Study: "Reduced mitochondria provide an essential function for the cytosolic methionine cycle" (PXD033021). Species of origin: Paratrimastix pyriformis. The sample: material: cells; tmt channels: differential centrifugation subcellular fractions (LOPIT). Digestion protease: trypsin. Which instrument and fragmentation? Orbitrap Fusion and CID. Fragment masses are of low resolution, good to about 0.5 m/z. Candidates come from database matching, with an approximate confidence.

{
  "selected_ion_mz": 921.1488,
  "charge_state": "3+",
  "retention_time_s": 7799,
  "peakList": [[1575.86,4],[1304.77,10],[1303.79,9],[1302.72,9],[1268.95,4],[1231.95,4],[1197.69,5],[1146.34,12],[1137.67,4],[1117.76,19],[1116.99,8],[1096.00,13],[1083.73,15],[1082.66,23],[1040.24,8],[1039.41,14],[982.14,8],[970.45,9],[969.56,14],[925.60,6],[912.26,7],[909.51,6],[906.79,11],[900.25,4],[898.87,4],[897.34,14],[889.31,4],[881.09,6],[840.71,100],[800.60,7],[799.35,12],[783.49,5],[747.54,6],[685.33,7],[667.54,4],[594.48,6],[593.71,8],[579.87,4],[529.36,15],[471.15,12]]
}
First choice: (+229.16)-ALDRPGFAEFC(+57.02)ADLGINLTPAQR (near certain)
Precursor mass error: +0.9 ppm | Intensity explained: 65% | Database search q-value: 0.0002 | Protein's organism: Paratrimastix pyriformis | Measured neutral mass: 2760.425 Da | Order not fixed by the main ion series: A1-D3, R4-E9, F10-C11, N17-L18, P20-R23
Peak annotations: 471.15: y4, 529.36: b3 or b8(2+), 593.71: b9(2+), 747.54: b11(2+), 799.35: y7, 840.71: b13(2+), 897.34: b14(2+), 912.26: y8, 925.60: b15(2+), 969.56: y9, 970.45: y9 isotope, 1082.66: y10, 1083.73: y10 isotope, 1096.00: b18(2+), 1116.99: y20(2+), 1146.34: b19(2+), 1197.69: y11, 1575.86: y14